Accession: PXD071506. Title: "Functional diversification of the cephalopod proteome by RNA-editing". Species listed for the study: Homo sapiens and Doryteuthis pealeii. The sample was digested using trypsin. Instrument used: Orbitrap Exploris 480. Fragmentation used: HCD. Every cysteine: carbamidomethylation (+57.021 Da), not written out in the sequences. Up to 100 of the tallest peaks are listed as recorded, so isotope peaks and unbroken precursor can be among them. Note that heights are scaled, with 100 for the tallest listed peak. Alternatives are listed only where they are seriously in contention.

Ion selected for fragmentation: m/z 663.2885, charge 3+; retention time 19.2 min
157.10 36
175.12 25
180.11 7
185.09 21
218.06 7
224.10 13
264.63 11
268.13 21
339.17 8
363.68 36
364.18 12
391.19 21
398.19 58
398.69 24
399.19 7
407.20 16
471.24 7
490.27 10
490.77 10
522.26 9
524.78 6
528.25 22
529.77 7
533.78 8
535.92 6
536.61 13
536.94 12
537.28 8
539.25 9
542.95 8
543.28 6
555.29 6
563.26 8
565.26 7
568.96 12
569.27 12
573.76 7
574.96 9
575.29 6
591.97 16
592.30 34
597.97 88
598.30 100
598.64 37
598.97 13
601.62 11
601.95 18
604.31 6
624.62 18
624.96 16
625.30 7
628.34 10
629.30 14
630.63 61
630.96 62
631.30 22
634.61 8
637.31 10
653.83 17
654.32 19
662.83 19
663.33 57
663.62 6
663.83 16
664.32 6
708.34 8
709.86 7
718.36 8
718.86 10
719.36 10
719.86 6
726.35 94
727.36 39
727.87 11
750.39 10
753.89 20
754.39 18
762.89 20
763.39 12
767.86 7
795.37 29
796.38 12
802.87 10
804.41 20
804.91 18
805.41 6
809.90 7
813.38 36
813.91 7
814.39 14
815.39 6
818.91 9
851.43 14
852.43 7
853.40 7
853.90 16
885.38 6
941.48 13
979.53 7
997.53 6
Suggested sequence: SPT[Phospho]AS[Phospho]EKSVKSPTHSER, 65%; SPTAS[Phospho]EKS[Phospho]VKSPTHSER, 25%
Same sequence; the site is what is uncertain.
Neutral mass: 1986.844 Da
Marked peaks for the leading candidate:
m/z 157.10: a2
m/z 175.12: y1
m/z 185.09: b2
m/z 264.63: y4²⁺
m/z 268.13: b3-H3PO4
m/z 339.17: b4-H3PO4
m/z 363.68: y6²⁺
m/z 364.18: y6²⁺ 13C
m/z 391.19: y3
m/z 398.19: y7-H2O²⁺
m/z 398.69: y7-H2O²⁺ 13C
m/z 399.19: y7-H2O²⁺ 13C2
m/z 407.20: y7²⁺
m/z 471.24: y8²⁺
m/z 528.25: y4
m/z 539.25: b10-H3PO4²⁺
m/z 555.29: y10-H2O²⁺
m/z 628.34: y11²⁺
m/z 629.30: y5
m/z 630.63: parent-H3PO4³⁺
m/z 630.96: parent-H3PO4³⁺ 13C
m/z 631.30: parent-H3PO4³⁺ 13C2
m/z 708.34: y6-H2O
m/z 726.35: y6
m/z 727.36: y6 13C
m/z 762.89: y14-H3PO4²⁺
m/z 763.39: y14-H3PO4²⁺ 13C
m/z 795.37: y7-H2O
m/z 796.38: y7-H2O 13C
m/z 802.87: y14-H2O²⁺
m/z 813.38: y7
m/z 853.40: y15-H3PO4²⁺
m/z 941.48: y8